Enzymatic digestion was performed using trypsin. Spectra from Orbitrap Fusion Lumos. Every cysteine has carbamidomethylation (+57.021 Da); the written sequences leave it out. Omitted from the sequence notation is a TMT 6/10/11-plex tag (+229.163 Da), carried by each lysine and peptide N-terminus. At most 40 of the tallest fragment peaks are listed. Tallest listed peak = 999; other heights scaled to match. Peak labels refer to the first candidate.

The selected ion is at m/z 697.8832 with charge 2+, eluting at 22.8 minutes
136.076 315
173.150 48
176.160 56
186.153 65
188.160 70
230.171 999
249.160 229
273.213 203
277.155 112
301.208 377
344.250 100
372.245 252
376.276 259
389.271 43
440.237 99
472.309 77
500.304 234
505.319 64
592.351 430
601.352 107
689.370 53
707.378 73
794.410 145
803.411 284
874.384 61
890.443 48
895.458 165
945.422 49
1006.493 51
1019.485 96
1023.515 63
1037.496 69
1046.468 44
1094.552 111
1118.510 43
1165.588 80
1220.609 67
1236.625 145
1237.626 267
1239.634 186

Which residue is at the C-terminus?
Lysine [K].

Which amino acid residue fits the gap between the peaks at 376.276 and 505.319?
The gap equals 129.043 and corresponds to glutamate (E), which has a residue mass of 129.043.

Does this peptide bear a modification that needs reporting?
No modification to report.

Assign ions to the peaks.
230.171: intact tag; 273.213: a1; 301.208: b1; 344.250: a2; 372.245: b2; 376.276: y1; 472.309: a3; 500.304: b3; 505.319: y2; 592.351: y3; 601.352: b4; 689.370: p-NH3²⁺; 707.378: y4; 794.410: y5; 803.411: b6; 890.443: b7; 895.458: y6; 1006.493: y7-NH3; 1019.485: b8; 1023.515: y7; 1094.552: y8

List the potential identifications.
AAQTSDSEK [99%]

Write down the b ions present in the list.
b1, b2, b3, b4, b6, b7 and b8.

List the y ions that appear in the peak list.
y1, y2, y3, y4, y5, y6, y7 and y8.

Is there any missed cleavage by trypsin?
There are none.